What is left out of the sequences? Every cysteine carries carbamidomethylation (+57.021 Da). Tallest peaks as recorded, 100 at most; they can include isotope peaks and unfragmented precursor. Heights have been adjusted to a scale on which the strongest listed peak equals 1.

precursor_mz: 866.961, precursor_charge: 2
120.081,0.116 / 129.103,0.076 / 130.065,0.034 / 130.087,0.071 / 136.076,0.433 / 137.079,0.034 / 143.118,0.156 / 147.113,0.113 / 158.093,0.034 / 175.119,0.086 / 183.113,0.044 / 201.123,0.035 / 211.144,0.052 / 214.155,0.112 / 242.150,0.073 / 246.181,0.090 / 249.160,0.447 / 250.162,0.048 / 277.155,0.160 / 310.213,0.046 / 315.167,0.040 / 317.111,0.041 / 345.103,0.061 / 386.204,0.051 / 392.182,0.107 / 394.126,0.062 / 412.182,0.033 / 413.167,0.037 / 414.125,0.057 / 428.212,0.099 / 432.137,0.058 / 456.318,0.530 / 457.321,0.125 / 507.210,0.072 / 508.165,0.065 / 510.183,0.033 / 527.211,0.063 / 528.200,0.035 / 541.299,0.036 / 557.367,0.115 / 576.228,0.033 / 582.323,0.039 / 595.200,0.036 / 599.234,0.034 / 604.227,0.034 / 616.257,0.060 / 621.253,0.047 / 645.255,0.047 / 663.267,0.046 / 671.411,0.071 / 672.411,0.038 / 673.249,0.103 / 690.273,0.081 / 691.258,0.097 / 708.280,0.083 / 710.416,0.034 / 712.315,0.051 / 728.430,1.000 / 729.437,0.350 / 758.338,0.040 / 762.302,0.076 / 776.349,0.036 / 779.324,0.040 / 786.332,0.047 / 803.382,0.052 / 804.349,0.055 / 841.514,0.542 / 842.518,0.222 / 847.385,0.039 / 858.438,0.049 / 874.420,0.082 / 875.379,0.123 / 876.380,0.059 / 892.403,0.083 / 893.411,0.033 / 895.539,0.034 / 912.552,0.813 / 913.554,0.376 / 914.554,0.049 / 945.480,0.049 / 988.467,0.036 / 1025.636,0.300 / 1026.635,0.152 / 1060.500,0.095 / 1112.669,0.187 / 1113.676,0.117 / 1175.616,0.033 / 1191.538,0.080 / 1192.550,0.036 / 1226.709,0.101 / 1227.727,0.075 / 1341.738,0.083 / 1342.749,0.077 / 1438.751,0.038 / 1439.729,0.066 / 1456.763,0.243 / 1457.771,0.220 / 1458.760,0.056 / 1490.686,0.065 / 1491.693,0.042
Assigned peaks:
- 147.11: y1 +K
- 246.18: y2 +V
- 456.32: y4 +PL
- 557.37: y5 +T
- 671.41: y6 +N
- 728.43: y7 +G
- 841.51: y8 +I
- 912.55: y9 +A
- 1025.64: y10 +L
- 1112.67: y11 +S
- 1226.71: y12 +N
- 1341.74: y13 +D
- 1456.76: y14 +D
- 277.16: b2 +IY
- 392.18: b3 +D
- 507.21: b4 +D
- 621.25: b5 +N
- 708.28: b6 +S
- 892.40: b8 +LA
- 129.10: y1-H2O
- 130.09: y1-NH3
- 710.42: y7-H2O
- 1438.75: y14-H2O
- 1439.73: y14-NH3
- 604.23: b5-NH3
- 690.27: b6-H2O
- 691.26: b6-NH3
- 804.35: b7-NH3
- 875.38: b8-NH3
- 988.47: b9-NH3
- 249.16: a2
- 183.11: int. SL-H2O
- 201.12: int. SL
- 211.14: int. PL
- 242.15: int. AIG
- 310.21: int. PLV
- 315.17: int. NSL
- 317.11: int. DNS
- 345.10: int. DDN
- 386.20: int. NSLA
- 394.13: int. YDD
- 432.14: int. DDNS
- 508.17: int. YDDN
- 136.08: immonium Y
- 137.08: immonium Y 13C
- 250.16: a2 13C
- 457.32: y4 13C
- 672.41: y6 13C
- 729.44: y7 13C
- 842.52: y8 13C
- 876.38: b8-NH3 13C
- 893.41: b8 13C
- 913.55: y9 13C
- 914.55: y9 13C2
- 1026.64: y10 13C
- 1113.68: y11 13C
- 1342.75: y13 13C
- 1457.77: y14 13C
Leading candidate: IYDDNSLAIGNTPLVK
Match probability: 99%
Other possibilities: none in contention
Elemental formula: C77H125N19O26 | Intensity explained: 79% | Bonds covered: 13 of 15 | Stretches of unproven order: I1-Y2, P13-L14

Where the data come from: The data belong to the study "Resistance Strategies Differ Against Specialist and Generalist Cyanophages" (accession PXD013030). Sample details: organism: Synechococcus; treatment: cyanophage infection. The protease here was trypsin. Recorded with HCD fragmentation (instrument: Q Exactive).